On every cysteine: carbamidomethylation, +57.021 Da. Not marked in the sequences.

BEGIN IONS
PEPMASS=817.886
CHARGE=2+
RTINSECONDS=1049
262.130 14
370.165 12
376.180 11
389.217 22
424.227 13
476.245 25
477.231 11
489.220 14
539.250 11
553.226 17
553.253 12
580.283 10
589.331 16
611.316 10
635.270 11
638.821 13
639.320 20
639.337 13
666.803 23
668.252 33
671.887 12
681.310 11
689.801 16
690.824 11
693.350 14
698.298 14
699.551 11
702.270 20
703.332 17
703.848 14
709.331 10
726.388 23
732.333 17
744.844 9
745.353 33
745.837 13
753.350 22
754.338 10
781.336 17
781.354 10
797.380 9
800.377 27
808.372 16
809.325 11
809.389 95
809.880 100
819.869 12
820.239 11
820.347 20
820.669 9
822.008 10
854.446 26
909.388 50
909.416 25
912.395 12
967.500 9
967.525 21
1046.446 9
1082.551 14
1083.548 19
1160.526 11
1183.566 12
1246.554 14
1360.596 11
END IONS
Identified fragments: y3+ 389.217 | y4+ 476.245 | y5+ 589.331 | y6+ 726.388 | y7+ 854.446 | y8+ 967.525 | y9+ 1082.551 | y11++ 638.821 | y12++ 703.332 | b6+ 553.226 | b7+ 668.252 | b8+ 781.354 | b9+ 909.416 | b10+ 1046.446 | b11++ 580.283 | b14++ 744.844 | y13-NH3++ 745.353 | a8+ 753.350 | parent-NH3++ 809.389 | y11++ iso1 639.320
Hits:
1) GATEGHDLQHISNQK	confident
Elemental formula: C67H107N23O25
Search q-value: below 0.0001

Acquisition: Conditions of this sample: organism: Macaca fascicularis; material: sperm. Proteolytic enzyme: trypsin. The instrument in this experiment was timsTOF Pro.